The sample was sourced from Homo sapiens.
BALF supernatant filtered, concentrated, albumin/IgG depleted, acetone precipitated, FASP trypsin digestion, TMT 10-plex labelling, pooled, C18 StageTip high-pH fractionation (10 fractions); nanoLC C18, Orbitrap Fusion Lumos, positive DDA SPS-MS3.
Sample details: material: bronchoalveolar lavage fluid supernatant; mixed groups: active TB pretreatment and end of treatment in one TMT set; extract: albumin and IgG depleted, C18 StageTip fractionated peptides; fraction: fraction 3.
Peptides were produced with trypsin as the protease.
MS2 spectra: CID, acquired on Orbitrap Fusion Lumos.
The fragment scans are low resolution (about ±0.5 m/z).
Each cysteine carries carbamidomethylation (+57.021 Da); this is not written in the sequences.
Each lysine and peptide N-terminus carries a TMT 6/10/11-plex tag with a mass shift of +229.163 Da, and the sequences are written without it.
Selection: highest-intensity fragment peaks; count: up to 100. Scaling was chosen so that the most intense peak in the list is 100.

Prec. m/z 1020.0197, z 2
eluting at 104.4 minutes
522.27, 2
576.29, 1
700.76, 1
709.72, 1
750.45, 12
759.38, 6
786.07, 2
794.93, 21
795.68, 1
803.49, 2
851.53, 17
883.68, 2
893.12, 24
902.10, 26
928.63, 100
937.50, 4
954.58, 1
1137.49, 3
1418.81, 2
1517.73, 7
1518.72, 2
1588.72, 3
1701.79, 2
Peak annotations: 522.27 = y5; 851.53 = y8 +ETV; 1137.49 = y11 +GND; 576.29 = b3 +SMQ; 803.49 = b6 +GGL; 1517.73 = b13; 1588.72 = b14 +A; 1701.79 = b15 +L; 902.10 = b7 or b16^2; 1518.72 = b13 isotope
Best hit: SMQGGLVGNDETVALTAF
Estimated confidence: probable, 90%
Could also be: none found
Modifications: only the fixed ones; Molecular formula: C85[13C]4H144N21[15N]O30S; Mass error: +0.2 ppm; Explained intensity: 27%; Cleavage: one end was not made by the enzyme; Residues whose order the peaks leave open: S1-Q3, G4-L6, G8-D10, E11-V13, T16-F18